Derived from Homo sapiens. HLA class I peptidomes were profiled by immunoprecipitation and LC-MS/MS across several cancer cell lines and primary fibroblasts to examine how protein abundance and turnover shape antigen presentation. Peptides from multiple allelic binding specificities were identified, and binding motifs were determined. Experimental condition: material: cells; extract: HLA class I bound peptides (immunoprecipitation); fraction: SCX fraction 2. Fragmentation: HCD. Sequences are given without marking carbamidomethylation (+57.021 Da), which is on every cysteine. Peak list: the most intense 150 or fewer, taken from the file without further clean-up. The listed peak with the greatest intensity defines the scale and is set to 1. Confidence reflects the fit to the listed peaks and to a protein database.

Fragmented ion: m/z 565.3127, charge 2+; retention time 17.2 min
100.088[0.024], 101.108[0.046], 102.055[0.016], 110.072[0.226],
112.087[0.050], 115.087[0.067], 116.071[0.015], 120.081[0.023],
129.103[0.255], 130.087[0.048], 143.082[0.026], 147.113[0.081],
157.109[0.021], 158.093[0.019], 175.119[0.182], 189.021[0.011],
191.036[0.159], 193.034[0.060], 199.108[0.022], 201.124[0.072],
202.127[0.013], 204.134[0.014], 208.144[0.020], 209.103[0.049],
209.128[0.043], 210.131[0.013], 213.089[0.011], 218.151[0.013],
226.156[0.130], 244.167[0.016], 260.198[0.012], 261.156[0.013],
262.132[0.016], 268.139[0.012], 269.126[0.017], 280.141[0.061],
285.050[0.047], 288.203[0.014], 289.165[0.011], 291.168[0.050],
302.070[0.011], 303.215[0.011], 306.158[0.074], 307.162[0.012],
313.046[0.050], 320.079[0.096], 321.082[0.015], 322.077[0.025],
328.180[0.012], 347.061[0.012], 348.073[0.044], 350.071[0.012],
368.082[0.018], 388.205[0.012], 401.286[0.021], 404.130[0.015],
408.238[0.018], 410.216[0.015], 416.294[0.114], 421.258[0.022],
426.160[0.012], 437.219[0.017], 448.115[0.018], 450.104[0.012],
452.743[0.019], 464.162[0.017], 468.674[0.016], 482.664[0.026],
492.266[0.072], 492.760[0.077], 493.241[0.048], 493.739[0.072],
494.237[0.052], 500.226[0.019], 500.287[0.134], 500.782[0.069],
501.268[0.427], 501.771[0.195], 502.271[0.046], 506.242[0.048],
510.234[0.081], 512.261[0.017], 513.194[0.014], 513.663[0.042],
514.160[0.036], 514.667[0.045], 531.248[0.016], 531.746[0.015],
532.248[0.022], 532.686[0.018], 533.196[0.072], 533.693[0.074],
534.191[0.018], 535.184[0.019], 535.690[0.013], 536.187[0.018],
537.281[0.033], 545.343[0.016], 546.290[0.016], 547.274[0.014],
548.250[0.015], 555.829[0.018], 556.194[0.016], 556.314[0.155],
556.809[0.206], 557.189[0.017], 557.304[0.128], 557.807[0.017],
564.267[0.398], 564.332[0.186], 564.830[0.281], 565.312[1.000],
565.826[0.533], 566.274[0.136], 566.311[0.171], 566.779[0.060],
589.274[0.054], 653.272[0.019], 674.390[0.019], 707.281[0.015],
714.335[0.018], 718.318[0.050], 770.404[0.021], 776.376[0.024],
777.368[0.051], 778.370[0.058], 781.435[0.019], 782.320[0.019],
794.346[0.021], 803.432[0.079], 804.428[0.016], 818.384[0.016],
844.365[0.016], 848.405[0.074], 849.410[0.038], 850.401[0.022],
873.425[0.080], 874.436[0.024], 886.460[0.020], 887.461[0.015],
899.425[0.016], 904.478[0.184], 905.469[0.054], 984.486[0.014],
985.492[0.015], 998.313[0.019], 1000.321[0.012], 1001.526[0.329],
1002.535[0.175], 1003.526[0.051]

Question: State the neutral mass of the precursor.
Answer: The calculation (m/z − 1.00728) × 2 returns 1128.611 Da.

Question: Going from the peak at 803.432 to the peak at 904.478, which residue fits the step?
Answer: The separation is 101.046, consistent with threonine (T) at residue mass 101.048.

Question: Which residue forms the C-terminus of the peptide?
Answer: K (lysine).

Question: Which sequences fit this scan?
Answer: KPTEEEIRK
Estimated probability: 99%

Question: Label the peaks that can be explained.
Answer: 147.11 [y1], 303.22 [y2], 416.29 [y3], 545.34 [y4], 674.39 [y5], 803.43 [y6], 904.48 [y7], 452.74 [y7++], 1001.53 [y8], 501.27 [y8++], 226.16 [b2], 714.34 [b6], 492.27 [b8++], 129.10 [y1-H2O], 130.09 [y1-NH3], 886.46 [y7-H2O], 492.76 [y8-NH3++], 208.14 [b2-H2O], 209.13 [b2-NH3], 101.11 [a1], 556.31 [p-H2O++], 556.81 [p-NH3++], 102.06 [imm. E], 112.09 [imm. R-NH3], 210.13 [b2-NH3 13C], 501.77 [y8++ 13C], 502.27 [y8++ 13C2], 804.43 [y6 13C], 887.46 [y7-H2O 13C], 1002.54 [y8 13C]

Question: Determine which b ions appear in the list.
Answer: b2, b6 and b8.

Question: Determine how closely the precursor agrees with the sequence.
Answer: Using the theoretical m/z of 565.3142, one obtains an error of -2.7 ppm.